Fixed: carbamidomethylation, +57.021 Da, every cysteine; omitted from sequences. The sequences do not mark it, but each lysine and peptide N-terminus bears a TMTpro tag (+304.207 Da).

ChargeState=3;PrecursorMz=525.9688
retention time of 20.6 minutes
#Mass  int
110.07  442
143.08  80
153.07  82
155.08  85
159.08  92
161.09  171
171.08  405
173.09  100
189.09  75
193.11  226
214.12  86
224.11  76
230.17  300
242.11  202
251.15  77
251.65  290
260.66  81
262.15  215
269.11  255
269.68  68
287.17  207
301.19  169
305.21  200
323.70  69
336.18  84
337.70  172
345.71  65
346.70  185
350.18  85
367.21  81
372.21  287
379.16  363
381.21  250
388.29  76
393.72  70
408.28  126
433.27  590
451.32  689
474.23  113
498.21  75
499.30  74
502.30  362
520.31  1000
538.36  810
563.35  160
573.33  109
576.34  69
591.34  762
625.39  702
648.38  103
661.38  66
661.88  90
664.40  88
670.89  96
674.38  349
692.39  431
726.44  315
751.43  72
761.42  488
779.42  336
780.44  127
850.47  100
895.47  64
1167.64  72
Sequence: QSATSATSSK
Match probability: 0.99
Molecular formula: C53[13C]14H116N14[15N]4O24 | Precursor mass error: +5.4 ppm | Matched intensity: 60% | Bond coverage: 9 of 9 | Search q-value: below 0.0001 | Measured neutral mass: 1574.885 Da
Peak assignments: 155.08 internal-AT-H2O; 159.08 internal-SA; 161.09 internal-TS-CO; 171.08 internal-TS-H2O; 173.09 internal-AT; 189.09 internal-TS; 269.68 y(2)++; 305.21 tag ion; 433.27 b(1); 451.32 y(1); 502.30 b(2)-H2O; 520.31 b(2); 538.36 y(2); 563.35 a(3); 573.33 b(3)-H2O; 591.34 b(3); 625.39 y(3); 664.40 a(4); 674.38 b(4)-H2O; 692.39 b(4); 726.44 y(4); 751.43 a(5); 761.42 b(5)-H2O; 779.42 b(5); 850.47 b(6)

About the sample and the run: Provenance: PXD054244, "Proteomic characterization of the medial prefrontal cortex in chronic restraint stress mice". The biological source of the sample is Mus musculus. Conditions of this sample: material: medial prefrontal cortex. For digestion, trypsin was used. MS used: Orbitrap Fusion Lumos.